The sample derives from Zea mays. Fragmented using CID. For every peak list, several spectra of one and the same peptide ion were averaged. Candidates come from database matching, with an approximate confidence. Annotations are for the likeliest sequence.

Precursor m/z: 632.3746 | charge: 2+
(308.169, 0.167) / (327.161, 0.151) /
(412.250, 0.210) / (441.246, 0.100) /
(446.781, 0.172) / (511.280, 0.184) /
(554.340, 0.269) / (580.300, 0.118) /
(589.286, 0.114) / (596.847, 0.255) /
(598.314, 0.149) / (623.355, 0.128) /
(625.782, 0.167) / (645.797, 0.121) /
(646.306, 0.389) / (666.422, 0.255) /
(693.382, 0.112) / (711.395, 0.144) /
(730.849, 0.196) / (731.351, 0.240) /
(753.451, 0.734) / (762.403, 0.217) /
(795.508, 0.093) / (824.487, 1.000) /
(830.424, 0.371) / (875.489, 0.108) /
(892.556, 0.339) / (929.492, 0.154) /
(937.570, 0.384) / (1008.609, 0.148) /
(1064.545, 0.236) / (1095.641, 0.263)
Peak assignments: 666.422 y6; 753.451 y7 +S; 824.487 y8 +A; 937.570 y9 +L; 1008.609 y10 +A; 1095.641 y11 +S; 596.847 y12²⁺ +P; 327.161 b4; 511.280 b6 +LA; 598.314 b7 +S; 711.395 b8 +L; 580.300 b7-H2O; 693.382 b8-H2O; 623.355 precursor-H2O²⁺
Candidate peptides:
- APSALASLPAPLR (confidence 0.99)
Modified residues: none | Monoisotopic mass: 1262.7347 Da | Residues the ladder does not order: P9-R13